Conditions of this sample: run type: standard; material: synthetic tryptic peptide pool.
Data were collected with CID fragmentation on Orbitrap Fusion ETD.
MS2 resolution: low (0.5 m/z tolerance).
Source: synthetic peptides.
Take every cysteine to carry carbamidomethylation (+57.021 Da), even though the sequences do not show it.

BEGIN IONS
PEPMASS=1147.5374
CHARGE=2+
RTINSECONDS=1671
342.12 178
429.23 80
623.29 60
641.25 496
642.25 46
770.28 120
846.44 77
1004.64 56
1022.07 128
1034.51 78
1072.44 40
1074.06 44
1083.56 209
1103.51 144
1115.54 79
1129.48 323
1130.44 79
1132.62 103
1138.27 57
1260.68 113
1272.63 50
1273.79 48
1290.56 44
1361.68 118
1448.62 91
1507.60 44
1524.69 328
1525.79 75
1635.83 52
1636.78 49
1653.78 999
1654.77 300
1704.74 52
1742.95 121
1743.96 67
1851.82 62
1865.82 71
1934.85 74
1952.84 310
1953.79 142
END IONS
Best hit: KNTVFQQGTQQTYEPDSPPE
Estimated confidence: 99%
Elemental formula: C99H148N26O37
Calculated monoisotopic mass: 2293.0499 Da
Precursor error: +4.5 ppm
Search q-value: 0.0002
Specificity: one end was not made by the enzyme
Order not fixed by the main ion series: K1-V4, G8-T9, P15-D16
Peak labels: 342.12 -> y3; 429.23 -> y4; 641.25 -> y6; 770.28 -> y7; 1034.51 -> y9; 1290.56 -> y11; 1448.62 -> y13; 1704.74 -> y15; 1851.82 -> y16; 846.44 -> b7; 1004.64 -> b9; 1132.62 -> b10; 1260.68 -> b11; 1361.68 -> b12; 1524.69 -> b13; 1653.78 -> b14; 1865.82 -> b16; 1952.84 -> b17; 1074.06 -> b19²⁺; 623.29 -> y6-H2O; 1272.63 -> y11-H2O; 1115.54 -> b10-NH3; 1507.60 -> b13-NH3; 1635.83 -> b14-H2O; 1934.85 -> b17-H2O; 642.25 -> y6 iso1; 1273.79 -> y11-H2O iso1; 1525.79 -> b13 iso1; 1654.77 -> b14 iso1; 1953.79 -> b17 iso1